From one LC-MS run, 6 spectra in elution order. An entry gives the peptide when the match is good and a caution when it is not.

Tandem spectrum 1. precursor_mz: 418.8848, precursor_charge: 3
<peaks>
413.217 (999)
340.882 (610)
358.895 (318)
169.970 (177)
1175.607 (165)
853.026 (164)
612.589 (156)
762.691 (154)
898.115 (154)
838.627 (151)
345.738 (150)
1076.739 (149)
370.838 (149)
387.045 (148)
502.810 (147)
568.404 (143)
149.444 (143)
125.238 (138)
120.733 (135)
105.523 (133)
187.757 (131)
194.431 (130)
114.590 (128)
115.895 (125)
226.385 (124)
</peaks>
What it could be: unassigned
Measured neutral mass: 1253.633 Da

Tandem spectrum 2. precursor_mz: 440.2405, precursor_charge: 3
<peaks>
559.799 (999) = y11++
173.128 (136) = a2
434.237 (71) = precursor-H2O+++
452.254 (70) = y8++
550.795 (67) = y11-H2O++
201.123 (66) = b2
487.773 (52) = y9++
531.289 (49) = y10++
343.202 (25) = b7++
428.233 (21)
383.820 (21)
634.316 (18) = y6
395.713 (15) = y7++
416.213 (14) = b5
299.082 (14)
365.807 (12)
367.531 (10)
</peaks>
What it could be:
  SLGSALRPSTSRS, 90%
Calculated mass: 1317.7001 Da; Error: -0.3 ppm; Intensity explained: 95%; Measured neutral mass: 1317.700 Da

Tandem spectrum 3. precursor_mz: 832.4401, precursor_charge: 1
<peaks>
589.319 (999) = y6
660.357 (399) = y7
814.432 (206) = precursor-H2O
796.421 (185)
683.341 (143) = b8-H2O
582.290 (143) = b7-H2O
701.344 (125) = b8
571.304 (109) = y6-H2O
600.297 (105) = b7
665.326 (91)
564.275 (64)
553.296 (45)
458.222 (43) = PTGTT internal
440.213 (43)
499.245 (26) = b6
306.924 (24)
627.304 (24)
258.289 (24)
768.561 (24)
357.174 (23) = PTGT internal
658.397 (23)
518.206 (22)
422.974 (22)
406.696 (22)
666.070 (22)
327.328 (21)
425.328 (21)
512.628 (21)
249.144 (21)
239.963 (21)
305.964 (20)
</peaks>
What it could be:
  TAAPTGTTI, 95%
Calculated mass: 831.4338 Da; Error: -1.2 ppm; Intensity explained: 75%; From protein: Nuclear pore complex protein Nup98-Nup96 (NUP98, P52948); Taxon: Homo sapiens; Measured neutral mass: 831.433 Da

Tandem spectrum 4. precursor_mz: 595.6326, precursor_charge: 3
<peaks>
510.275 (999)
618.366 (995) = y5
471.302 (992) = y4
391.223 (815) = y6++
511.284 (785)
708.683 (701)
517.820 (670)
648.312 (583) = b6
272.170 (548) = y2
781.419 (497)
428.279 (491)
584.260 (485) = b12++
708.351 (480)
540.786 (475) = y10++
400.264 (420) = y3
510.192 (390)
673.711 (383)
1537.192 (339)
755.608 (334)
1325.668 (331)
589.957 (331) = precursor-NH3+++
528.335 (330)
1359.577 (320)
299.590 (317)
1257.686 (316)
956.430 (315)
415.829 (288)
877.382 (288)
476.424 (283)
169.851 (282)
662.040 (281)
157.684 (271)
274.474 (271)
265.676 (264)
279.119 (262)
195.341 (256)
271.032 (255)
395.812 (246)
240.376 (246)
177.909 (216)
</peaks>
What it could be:
  RSSGPYGGGGQYFAKPR, 90%
Calculated mass: 1783.8754 Da; Error: +0.3 ppm; Intensity explained: 33%; From protein: Heterogeneous nuclear ribonucleoprotein A1 (HNRNPA1, P09651); Taxon: Homo sapiens; Measured neutral mass: 1783.876 Da

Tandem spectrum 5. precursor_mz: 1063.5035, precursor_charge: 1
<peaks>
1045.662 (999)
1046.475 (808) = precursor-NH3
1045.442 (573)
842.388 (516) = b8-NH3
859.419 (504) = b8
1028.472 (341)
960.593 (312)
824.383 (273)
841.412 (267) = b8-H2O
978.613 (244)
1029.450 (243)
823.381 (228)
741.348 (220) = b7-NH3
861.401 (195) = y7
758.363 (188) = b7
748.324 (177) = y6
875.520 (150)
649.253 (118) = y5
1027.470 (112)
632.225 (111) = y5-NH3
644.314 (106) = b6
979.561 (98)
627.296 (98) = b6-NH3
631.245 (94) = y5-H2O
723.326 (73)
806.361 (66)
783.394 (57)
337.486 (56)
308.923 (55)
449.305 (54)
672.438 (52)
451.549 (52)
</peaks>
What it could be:
  TTLVDNNTW, 98%
Calculated mass: 1062.4982 Da; Error: -1.8 ppm; Intensity explained: 46%; From protein: Dolichyl-diphosphooligosaccharide--protein glycosyltransferase subunit STT3B (STT3B, Q8TCJ2); Taxon: Homo sapiens; Measured neutral mass: 1062.496 Da

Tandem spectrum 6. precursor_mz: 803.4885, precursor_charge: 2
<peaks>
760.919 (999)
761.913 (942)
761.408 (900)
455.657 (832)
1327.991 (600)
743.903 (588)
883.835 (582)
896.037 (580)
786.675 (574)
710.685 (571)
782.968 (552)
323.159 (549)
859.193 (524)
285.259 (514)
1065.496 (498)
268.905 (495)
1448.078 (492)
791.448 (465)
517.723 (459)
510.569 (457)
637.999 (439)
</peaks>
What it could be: no confident match
Measured neutral mass: 1604.962 Da

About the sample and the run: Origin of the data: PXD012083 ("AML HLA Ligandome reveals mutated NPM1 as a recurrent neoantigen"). Material from Homo sapiens was analysed. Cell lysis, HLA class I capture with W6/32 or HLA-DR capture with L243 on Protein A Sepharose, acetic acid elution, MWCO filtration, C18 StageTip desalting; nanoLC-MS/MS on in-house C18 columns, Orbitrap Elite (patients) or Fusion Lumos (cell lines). Experimental condition: material: peripheral blood mononuclear cells; clinical group: acute myeloid leukemia; extract: HLA-bound peptides (immunoprecipitation). Measurement was carried out with no protease digestion. Fragmentation = CID.